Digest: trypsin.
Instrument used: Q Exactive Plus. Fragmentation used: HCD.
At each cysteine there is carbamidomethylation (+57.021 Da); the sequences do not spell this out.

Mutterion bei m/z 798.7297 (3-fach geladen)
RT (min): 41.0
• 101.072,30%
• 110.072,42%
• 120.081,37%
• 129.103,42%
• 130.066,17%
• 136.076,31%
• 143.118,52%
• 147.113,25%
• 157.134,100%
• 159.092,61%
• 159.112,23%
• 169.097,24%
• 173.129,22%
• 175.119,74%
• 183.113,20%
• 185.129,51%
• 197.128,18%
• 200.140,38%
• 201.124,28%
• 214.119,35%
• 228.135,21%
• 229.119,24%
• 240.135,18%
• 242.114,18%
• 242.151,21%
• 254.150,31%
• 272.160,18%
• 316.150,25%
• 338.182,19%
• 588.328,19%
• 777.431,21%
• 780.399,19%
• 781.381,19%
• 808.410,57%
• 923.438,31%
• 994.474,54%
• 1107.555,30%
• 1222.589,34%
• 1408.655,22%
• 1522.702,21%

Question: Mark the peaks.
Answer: 175.119 y1 +R, 338.182 y2 +Y, 588.328 y4 +HL, 808.410 y6 +GY, 923.438 y7 +D, 994.474 y8 +A, 1107.555 y9 +I, 1222.589 y10 +D, 1408.655 y11 +W, 1522.702 y12 +N, 185.129 b2 +AL, 272.160 b3 +S, 254.150 b3-H2O, 157.134 a2, 173.129 internal LS-CO, 183.113 internal LS-H2O, 200.140 internal LN-CO, 201.124 internal LS, 228.135 internal LN, 229.119 internal VE, 316.150 internal SVE, 110.072 H immonium, 136.076 Y immonium, 159.092 W immonium

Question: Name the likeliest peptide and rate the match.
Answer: ALSATSVELNWDIADGYHLYR [0.99]